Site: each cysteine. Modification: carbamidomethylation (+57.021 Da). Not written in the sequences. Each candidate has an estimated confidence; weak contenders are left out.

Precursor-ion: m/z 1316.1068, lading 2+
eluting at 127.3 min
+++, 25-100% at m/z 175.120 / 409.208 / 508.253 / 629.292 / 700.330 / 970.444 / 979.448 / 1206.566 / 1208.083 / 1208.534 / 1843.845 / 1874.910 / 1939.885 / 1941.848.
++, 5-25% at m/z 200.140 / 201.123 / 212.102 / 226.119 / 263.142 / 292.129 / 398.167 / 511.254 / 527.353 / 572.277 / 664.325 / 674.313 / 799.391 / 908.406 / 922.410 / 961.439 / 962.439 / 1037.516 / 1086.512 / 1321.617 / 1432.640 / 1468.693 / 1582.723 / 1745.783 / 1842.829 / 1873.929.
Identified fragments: y1 at 175.120; int(GAY) at 292.129; y4 at 508.253; b6-H2O at 511.254; b7-H2O at 674.313; y8 at 908.406; y9-H2O at 961.439; y9-NH3 at 962.439; y17++ at 970.444; y9 at 979.448; y11 at 1208.534; y12 at 1321.617; y13 at 1468.693; y14 at 1582.723; y15 at 1745.783; y16 at 1842.829; y16 13C at 1843.845; y17 at 1939.885
First choice: LGTEGAYPPYNFLNDAGEVDGFER (90%)
Explained intensity: 54% | Backbone bonds with an ion: 11 of 23 | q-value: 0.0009

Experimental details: Peptides were produced with trypsin as the protease. The mass spectrometer used for acquisition was Q Exactive.